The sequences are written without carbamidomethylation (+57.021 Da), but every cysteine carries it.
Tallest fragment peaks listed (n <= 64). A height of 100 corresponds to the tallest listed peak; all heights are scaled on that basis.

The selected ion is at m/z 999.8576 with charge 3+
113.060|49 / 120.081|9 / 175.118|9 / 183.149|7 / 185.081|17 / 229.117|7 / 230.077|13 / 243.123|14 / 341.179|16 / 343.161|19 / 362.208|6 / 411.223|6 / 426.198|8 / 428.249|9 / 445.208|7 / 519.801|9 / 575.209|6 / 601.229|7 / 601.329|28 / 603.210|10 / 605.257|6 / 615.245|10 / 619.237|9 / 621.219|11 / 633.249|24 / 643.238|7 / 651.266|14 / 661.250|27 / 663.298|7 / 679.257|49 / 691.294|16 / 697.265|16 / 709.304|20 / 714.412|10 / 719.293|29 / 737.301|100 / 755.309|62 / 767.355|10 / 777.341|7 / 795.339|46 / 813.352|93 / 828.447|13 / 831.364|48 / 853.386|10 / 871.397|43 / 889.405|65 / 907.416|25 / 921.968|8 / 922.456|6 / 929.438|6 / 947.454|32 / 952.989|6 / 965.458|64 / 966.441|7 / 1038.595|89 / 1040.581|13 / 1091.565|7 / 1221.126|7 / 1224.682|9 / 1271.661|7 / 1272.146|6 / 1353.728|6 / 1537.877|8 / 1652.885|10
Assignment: LN(deam)NLTFLYLDHN(deam)ALESVPLNLPESLR
Match confidence: 0.95
PTMs: deamidation on N2 and deamidation on N12
Monoisotopic mass: 2996.5495 Da
Backbone bonds with an ion: 14 of 25
Protein: Mimecan (OGN, P20774)
Location: 212-237
Residues whose order the peaks leave open: L1-N2, F6-L9, D10-H11, A13-L14, S16-V17, P18-L19, P22-L25
Explained peaks: y1 (175.118) | y5 (601.329) | y6 (714.412) | y7 (828.447) | y9 (1038.595) | y9 2+ (519.801) | y11 (1224.682) | y12 (1353.728) | y14 (1537.877) | y15 (1652.885) | y17 2+ (952.989) | y21 2+ (1221.126) | y22 2+ (1271.661) | b2 (229.117) | b3 (343.161) | F immonium (120.081)

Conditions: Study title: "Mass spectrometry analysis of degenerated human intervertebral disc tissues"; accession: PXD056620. The analysed material came from Homo sapiens. Sample conditions: material: intervertebral disc; clinical group: degenerative disc disease. Cleavage enzyme: trypsin. MS2 spectra: HCD, acquired on Q Exactive HF.